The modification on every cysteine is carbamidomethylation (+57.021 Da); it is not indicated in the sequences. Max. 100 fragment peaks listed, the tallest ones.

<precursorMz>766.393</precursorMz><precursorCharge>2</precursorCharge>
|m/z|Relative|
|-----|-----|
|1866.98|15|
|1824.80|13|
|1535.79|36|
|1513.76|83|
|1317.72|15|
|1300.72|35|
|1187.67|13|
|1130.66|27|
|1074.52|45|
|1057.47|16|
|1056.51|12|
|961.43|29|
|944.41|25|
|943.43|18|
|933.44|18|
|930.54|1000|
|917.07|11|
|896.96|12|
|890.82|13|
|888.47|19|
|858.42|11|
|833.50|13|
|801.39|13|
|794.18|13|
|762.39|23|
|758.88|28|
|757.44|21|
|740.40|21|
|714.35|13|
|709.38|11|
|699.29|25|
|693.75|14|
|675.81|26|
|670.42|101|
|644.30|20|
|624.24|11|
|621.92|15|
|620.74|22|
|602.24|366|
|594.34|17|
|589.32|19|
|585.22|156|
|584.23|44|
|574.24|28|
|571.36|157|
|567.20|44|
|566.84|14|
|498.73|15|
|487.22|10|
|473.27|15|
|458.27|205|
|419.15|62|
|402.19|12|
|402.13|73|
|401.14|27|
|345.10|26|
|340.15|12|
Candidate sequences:
- DDNGK(lac)PYVLPSVR, medium, 75%
Marked peaks: y4 458.27; y5 571.36; y6 670.42; y7 833.50; y8 930.54; y9 1130.66; y10 1187.67; y10^2 594.34; b3 345.10; b4 402.13; b5 602.24; b6 699.29; b8 961.43; b9 1074.52; b5-H2O 584.23; b5-NH3 585.22; b8-H2O 943.43; b8-NH3 944.41; b9-H2O 1056.51; b9-NH3 1057.47; int PYVL 473.27; int DNGK(lac) 487.22

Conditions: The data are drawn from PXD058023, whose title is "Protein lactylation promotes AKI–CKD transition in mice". Origin (species): Mus musculus. Sample details: material: kidney. Proteolysis was carried out with trypsin. Acquired on timsTOF Pro. The software merged each recognised isotope cluster into one peak at charge 1.